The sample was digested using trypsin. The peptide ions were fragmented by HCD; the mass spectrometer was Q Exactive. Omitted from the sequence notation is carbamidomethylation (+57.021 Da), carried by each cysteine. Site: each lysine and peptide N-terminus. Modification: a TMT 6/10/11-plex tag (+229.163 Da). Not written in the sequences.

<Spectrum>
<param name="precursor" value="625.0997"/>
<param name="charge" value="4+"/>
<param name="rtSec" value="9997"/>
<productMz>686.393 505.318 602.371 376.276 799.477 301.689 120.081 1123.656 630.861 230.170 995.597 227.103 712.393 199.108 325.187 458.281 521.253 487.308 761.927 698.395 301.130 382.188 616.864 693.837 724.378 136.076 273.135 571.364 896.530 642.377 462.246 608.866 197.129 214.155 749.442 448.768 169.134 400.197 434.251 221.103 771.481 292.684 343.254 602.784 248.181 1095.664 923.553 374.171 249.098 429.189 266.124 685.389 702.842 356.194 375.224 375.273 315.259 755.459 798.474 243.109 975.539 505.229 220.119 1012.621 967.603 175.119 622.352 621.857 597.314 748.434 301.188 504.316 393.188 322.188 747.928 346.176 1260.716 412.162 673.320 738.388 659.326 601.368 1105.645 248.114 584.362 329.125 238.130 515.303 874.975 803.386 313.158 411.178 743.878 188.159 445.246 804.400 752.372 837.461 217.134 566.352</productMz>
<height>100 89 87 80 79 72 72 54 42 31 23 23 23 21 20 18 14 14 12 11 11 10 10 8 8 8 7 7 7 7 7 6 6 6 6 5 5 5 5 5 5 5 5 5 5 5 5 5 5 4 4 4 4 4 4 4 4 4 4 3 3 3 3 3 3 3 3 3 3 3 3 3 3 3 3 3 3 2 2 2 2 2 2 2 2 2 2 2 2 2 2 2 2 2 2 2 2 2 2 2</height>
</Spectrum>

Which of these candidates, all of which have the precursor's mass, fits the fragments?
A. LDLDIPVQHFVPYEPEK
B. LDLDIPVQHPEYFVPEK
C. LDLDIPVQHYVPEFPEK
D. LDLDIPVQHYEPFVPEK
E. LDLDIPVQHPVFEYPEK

Selected: C, LDLDIPVQHYVPEFPEK.

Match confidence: 0.99
Assignments:
120.081: imm F
136.076: imm Y
169.134: internal PV-CO
197.129: internal PV
199.108: internal PE-CO
227.103: internal PE
230.170: intact tag
238.130: internal QH-CO
266.124: internal QH
273.135: internal HY-CO
292.684: y(3)-H2O 2+
301.130: internal HY
301.689: y(3) 2+
315.259: a(1)
325.187: internal PVQ
343.254: b(1)
374.171: internal PEF
375.224: y(4) 2+
376.276: y(1)
400.197: internal HYV
429.189: internal QHY
458.281: b(2)
462.246: internal PVQH
487.308: y(2)-H2O
505.318: y(2)
571.364: b(3)
584.362: y(3)-H2O
602.371: y(3)
621.857: b(9)-H2O 2+
622.352: b(9)-NH3 2+
630.861: b(9) 2+
686.393: b(4)
712.393: b(10) 2+
724.378: internal PVQHYV
749.442: y(4)
761.927: b(11) 2+
771.481: a(5)
799.477: b(5)
874.975: b(13) 2+
896.530: b(6)
967.603: a(7)
975.539: y(6)
995.597: b(7)
1095.664: a(8)
1105.645: b(8)-H2O
1123.656: b(8)
1260.716: b(9)